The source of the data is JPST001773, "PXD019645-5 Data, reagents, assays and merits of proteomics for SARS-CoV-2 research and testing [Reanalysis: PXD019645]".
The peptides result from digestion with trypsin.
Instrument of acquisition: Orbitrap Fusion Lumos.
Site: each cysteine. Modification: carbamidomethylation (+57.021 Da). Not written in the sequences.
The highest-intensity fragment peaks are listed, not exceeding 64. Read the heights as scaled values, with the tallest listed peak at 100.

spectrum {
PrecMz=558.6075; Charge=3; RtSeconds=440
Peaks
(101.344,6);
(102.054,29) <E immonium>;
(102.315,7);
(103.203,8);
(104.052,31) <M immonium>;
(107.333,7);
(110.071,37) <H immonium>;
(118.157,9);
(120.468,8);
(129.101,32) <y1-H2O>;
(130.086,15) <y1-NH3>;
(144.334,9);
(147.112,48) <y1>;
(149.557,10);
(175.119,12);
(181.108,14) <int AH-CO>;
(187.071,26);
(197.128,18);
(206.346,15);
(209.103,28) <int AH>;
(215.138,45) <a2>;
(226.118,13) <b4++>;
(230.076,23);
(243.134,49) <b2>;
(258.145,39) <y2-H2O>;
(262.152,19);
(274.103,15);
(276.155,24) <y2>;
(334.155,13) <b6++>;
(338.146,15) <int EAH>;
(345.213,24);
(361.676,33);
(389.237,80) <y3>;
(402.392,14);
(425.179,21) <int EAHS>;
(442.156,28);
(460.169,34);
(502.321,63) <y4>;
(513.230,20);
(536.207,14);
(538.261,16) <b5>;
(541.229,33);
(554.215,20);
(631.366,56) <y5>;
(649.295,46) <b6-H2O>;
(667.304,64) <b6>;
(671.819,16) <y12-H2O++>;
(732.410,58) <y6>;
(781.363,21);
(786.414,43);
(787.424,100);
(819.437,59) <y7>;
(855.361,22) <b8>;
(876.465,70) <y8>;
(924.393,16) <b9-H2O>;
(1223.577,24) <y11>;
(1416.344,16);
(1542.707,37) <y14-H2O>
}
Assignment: LEAHSEMGSTEILEK [firm, 99%]
Modifications: none
Monoisotopic mass: 1672.7978 Da
Mass error: +1.7 ppm
Cleavages seen: 12 of 14
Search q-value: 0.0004
Neutral mass: 1672.801 Da